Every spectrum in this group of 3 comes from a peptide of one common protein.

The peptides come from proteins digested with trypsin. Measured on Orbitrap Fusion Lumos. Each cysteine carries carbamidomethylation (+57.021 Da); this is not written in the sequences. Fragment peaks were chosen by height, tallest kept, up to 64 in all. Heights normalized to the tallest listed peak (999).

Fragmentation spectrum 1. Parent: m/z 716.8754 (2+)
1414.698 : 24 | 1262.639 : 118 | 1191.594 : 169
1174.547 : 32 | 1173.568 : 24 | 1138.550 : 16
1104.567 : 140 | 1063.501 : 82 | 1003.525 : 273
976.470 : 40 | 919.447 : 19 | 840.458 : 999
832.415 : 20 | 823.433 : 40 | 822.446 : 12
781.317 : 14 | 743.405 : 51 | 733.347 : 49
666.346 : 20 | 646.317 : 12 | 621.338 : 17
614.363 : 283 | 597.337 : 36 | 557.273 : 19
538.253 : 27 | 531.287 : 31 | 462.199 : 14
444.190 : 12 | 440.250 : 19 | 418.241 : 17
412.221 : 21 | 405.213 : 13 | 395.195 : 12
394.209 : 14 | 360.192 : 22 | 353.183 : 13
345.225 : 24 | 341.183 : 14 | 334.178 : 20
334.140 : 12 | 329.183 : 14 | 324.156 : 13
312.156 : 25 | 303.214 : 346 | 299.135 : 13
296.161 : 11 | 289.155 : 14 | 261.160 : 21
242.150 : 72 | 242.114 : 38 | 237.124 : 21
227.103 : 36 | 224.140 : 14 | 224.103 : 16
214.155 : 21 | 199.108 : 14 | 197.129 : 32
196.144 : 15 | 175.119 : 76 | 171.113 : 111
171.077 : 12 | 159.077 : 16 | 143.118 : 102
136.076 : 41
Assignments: y1 +R = 175.119; y2 +K = 303.214; y3 +D = 418.241; y5 +PV = 614.363; y6 +E = 743.405; y7 +P = 840.458; y8 +Y = 1003.525; y9 +T = 1104.567; y10 +S = 1191.594; y11 +A = 1262.639; b2 +GI = 171.113; b3 +A = 242.150; b4 +S = 329.183; y5-NH3 = 597.337; y7-H2O = 822.446; y7-NH3 = 823.433; b3-H2O = 224.140; b5-H2O = 412.221; a2 = 143.118; a3 = 214.155; internal-AS = 159.077; internal-PV = 197.129; internal-PE-CO = 199.108; internal-PE = 227.103; internal-PVD = 312.156; internal-PEP = 324.156; internal-PVDK = 440.250; internal-PEPVD = 538.253; internal-PEPVDK = 666.346; Imm-Y = 136.076
Peptide call: GIASTYPEPVDKR
Conf.: 0.99
Lower-ranked matches: n/a
Apparently also in the isolation window: QLQSGSVSDADVAR, 2+, precursor 716.86. Ions: y3 = 345.225; y5 = 531.287; y6 = 646.317; y7 = 733.347; y8 = 832.415; y9 = 919.447; y10 = 976.470; y11 = 1063.501

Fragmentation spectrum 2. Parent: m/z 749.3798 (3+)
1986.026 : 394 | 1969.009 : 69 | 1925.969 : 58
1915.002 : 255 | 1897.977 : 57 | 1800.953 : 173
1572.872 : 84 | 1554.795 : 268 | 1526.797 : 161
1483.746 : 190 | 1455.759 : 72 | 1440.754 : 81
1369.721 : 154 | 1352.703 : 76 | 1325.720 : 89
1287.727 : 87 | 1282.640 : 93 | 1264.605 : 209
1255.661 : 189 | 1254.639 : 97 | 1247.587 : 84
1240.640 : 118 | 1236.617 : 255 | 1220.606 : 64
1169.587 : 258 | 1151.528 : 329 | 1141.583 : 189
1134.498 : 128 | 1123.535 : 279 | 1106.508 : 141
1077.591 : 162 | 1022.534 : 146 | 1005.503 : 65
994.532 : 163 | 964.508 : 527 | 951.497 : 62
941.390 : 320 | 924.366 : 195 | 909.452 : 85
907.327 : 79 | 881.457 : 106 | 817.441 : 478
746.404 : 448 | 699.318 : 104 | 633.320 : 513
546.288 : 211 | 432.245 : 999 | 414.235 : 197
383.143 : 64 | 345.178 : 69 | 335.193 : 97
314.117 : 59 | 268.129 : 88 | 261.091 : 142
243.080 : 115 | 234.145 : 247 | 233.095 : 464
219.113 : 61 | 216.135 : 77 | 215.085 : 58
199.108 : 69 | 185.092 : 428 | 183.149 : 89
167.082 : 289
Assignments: y2 +SK = 234.145; y3 +T = 335.193; y4 +P = 432.245; y5 +N = 546.288; y6 +S = 633.320; y7 +L = 746.404; y8 +A = 817.441; y9 +F = 964.508; y10 +I = 1077.591; y12 +PI = 1287.727; y14 +ER = 1572.872; y16 +NN = 1800.953; y17 +N = 1915.002; y18 +A = 1986.026; b2 +EM = 261.091; y2-H2O = 216.135; y4-H2O = 414.235; y17-NH3 = 1897.977; y18-NH3 = 1969.009; b2-H2O = 243.080; b3-H2O = 314.117; b8-H2O = 941.390; b10-H2O = 1151.528; b11-H2O = 1264.605; a2 = 233.095; internal-PT = 199.108; internal-FA = 219.113
Peptide call: EMANNNERPIIFALSNPTSK
Conf.: 0.99
Lower-ranked matches: n/a

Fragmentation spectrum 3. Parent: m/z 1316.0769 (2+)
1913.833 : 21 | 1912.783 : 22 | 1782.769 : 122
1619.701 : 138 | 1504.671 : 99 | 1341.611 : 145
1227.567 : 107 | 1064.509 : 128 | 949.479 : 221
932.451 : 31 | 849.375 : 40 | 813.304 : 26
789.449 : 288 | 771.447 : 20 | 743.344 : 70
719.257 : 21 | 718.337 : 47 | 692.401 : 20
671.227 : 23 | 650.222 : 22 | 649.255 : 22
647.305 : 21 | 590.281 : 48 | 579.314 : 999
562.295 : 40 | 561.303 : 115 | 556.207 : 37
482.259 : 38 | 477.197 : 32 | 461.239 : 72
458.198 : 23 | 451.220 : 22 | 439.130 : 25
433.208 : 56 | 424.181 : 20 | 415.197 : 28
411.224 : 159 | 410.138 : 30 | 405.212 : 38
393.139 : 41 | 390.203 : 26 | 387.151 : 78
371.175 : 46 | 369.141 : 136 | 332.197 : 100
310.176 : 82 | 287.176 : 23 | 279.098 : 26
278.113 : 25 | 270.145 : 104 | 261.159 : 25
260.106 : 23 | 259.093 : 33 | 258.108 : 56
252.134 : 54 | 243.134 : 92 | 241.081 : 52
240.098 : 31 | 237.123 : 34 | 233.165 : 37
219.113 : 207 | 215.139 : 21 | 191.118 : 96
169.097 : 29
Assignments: y2 +YK = 310.176; y3 +T = 411.224; y4 +A = 482.259; y5 +P = 579.314; y6 +L = 692.401; y7 +P = 789.449; y8 +C = 949.479; y9 +D = 1064.509; y10 +Y = 1227.567; y11 +N = 1341.611; y12 +Y = 1504.671; y13 +D = 1619.701; y14 +Y = 1782.769; b2 +AF = 219.113; b3 +I = 332.197; b4 +E = 461.239; b5 +E = 590.281; b6 +Q = 718.337; b7 +M = 849.375; y5-H2O = 561.303; y7-H2O = 771.447; y8-NH3 = 932.451; a2 = 191.118; internal-PA = 169.097; internal-IE-CO = 215.139; internal-FI-CO = 233.165; internal-EQ-H2O = 240.098; internal-EE-H2O = 241.081; internal-IE = 243.134; internal-PAT-H2O = 252.134; internal-EQ = 258.108; internal-EE = 259.093; internal-QM = 260.106; internal-FI = 261.159; internal-PAT = 270.145; internal-YN = 278.113; internal-YD = 279.098; internal-EEQ-H2O = 369.141; internal-CPL = 371.175; internal-EEQ = 387.151; internal-FIE = 390.203; internal-DYN = 393.139; internal-MYD = 410.138; internal-PATY = 433.208; internal-YDC = 439.130; internal-YDYN = 556.207
Peptide call: AFIEEQMYDYNYDCPLPATYK
Conf.: 0.99
Lower-ranked matches: n/a

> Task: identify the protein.
Malic enzyme (g.35329, A0A1B6FNU9, Cuerna arida).

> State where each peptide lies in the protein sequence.
EMANNNERPIIFALSNPTSK (221-240), GIASTYPEPVDKR (352-364), AFIEEQMYDYNYDCPLPATYK (365-385).

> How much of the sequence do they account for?
54 of 411 residues; coverage 13%.